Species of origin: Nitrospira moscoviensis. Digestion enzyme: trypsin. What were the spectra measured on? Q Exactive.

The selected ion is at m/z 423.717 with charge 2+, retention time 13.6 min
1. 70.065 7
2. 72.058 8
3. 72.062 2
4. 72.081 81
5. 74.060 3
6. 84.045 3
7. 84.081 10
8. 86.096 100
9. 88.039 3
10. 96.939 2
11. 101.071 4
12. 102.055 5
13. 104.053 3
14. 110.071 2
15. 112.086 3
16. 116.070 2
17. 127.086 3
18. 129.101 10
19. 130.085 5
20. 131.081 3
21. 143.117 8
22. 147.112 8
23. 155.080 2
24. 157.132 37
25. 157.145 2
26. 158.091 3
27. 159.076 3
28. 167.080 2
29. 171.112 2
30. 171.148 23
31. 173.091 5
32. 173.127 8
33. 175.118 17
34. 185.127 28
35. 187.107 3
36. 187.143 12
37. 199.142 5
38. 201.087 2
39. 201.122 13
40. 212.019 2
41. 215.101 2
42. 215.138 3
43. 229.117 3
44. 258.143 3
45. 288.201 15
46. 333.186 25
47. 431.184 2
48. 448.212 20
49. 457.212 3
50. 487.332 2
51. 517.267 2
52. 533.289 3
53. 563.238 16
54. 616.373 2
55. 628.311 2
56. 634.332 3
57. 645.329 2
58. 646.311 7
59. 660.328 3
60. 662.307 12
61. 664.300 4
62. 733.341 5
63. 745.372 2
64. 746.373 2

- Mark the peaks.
  175.118 [y1], 333.186 [y3], 448.212 [y4], 563.238 [y5], 662.307 [y6], 733.341 [y7], 185.127 [b2], 158.091 [y1-NH3], 431.184 [y4-NH3], 157.132 [a2], 131.081 [GT-CO internal], 143.117 [AV-CO internal], 159.076 [GT internal], 171.112 [AV internal], 187.107 [VD-CO internal], 215.101 [VD internal], 72.081 [V immonium], 74.060 [T immonium], 86.096 [L/I immonium], 88.039 [D immonium], 112.086 [R-NH3 immonium]

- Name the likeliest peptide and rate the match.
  {"LAVDN(+0.98)GTR": "99%"}

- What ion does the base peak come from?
  At m/z 86.096: L/I immonium, corresponding to the immonium ion of leucine or isoleucine.

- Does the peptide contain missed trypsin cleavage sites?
  No site was missed.

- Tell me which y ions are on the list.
  y1, y3, y4, y5, y6 and y7.